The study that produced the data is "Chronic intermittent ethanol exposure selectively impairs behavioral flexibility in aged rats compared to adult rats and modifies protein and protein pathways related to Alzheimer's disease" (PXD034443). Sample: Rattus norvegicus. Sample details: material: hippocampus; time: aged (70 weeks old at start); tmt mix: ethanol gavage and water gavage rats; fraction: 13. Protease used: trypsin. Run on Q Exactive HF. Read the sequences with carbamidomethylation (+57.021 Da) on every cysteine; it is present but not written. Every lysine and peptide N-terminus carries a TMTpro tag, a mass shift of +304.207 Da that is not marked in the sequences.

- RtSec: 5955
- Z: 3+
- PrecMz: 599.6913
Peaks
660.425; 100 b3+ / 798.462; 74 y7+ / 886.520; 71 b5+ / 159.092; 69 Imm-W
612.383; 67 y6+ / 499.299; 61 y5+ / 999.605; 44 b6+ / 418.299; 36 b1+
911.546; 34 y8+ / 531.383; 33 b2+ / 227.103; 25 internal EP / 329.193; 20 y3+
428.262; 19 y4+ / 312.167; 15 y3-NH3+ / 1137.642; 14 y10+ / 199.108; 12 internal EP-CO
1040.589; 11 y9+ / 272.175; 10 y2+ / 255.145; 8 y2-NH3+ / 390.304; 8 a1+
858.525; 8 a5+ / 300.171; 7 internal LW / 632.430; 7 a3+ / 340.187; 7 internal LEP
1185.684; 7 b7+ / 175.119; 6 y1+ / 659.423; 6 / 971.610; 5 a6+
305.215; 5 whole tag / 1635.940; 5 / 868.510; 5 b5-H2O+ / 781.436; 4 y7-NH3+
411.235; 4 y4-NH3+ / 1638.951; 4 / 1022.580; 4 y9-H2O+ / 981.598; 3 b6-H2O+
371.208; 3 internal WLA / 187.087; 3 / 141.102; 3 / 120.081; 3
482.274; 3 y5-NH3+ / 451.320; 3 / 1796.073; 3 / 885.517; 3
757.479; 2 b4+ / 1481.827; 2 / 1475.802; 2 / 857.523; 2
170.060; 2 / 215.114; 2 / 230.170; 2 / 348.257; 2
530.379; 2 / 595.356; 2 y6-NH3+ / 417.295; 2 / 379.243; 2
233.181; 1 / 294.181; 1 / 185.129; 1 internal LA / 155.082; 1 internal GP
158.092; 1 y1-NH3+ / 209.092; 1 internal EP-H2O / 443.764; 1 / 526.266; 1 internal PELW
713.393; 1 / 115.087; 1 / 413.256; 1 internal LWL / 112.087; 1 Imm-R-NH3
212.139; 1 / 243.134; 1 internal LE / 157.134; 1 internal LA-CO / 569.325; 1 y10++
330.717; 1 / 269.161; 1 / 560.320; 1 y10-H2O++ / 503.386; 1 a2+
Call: ILEPELWLAVGPR, probability 99%
Modified residues: only the fixed ones; Calculated mass: 1796.0521 Da; Cleavages seen: 12 of 12; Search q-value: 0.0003; From protein: Fucose kinase (Fcsk, A0ABK0LNN2); Protein positions: 804-816; Species: Rattus norvegicus; Precursor neutral mass: 1796.052 Da; Order taken from the database: none